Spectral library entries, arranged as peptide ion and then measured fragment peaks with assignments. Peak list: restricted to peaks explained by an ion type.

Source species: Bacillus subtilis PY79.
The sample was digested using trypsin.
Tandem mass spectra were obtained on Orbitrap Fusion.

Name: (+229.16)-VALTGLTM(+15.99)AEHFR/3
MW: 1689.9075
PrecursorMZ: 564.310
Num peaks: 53
110.072 140 immonium H
120.081 47 immonium F
143.118 37 int GL-28
158.093 18 y1-17
171.113 13 int GL
175.119 143 y1
197.129 17 int LT-18
215.140 14 int LT
230.171 184 intact tag
249.100 12 int EH-18
254.151 37 int LTG-18
267.110 29 int EH
272.161 23 int LTG
301.245 71 a1
305.162 27 y2-17
322.188 132 y2
329.240 165 b1
338.147 37 int AEH
372.282 34 a2
400.277 478 b2
442.221 66 y3-17
459.248 331 y3
485.216 12 int AEHF
485.366 50 a3
513.361 382 b3
570.279 42 y4-18
571.268 19 y4-17
586.415 27 a4
588.291 200 y4
596.399 293 b4-18
614.409 306 b4
641.316 16 y5-18
642.303 43 y5-17
643.436 34 a5
653.420 269 b5-18
659.328 502 y5
671.431 999 b5
742.365 472 y6-64
756.520 124 a6
784.515 219 b6
806.364 142 y6
843.413 513 y7-64
857.568 14 a7
867.552 147 b7-18
885.562 119 b7
890.391 13 y7-17
907.411 129 y7
956.497 34 y8-64
1013.519 85 y9-64
1077.518 16 y9
1114.567 37 y10-64
1168.680 14 b10-64
1690.918 42 p
Conf.: confident